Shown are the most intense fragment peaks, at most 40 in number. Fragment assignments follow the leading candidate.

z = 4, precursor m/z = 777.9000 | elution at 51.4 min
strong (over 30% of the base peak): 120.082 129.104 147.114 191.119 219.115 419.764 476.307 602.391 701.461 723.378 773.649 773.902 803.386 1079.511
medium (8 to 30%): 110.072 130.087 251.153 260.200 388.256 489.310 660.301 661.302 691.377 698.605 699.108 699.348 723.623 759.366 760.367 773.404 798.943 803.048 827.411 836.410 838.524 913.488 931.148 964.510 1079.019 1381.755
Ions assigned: y1 (147.114); y2 (260.200); y4 (388.256); y5 (489.310); y6 (602.391); y7 (701.461); y8 (838.524); y8++ (419.764); y9++ (476.307); y12 (1381.755); y12++ (691.377); y14++ (798.943); y16++ (913.488); y24+++ (931.148); y24++++ (698.605); y25++++ (723.378); b2 (219.115); b12++ (699.348); b18++ (1079.511); b20+++ (803.386); b21+++ (836.410); y1-H2O (129.104); y1-NH3 (130.087); a2 (191.119); precursor-H2O++++ (773.404); precursor-NH3++++ (773.649); int IH (251.153); immonium H (110.072); immonium F (120.082); y25++++ isotope (723.623); precursor-NH3++++ isotope (773.902)
Leading candidate: FAVN(deam)HDEKLDLNDSKWEDIHVITGALK (confidence 0.85); FAVNHDEKLDLN(deam)DSKWEDIHVITGALK (confidence 0.10)
The fragments leave the site open.
Modified residues: deamidation on N4; Molecular formula: C139H214N36O45; Calculated mass: 3107.5564 Da; Precursor error: +4.7 ppm; Matched intensity: 86%; Backbone bonds with an ion: 14 of 26; Protein's organism: Homo sapiens; Neutral mass: 3107.571 Da; Order taken from the database: F1-A2, N4-L11, S14-K15, W16-D18, G24-A25

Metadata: The sample derives from Homo sapiens. Protease for the digest: trypsin. Fragmentation: HCD.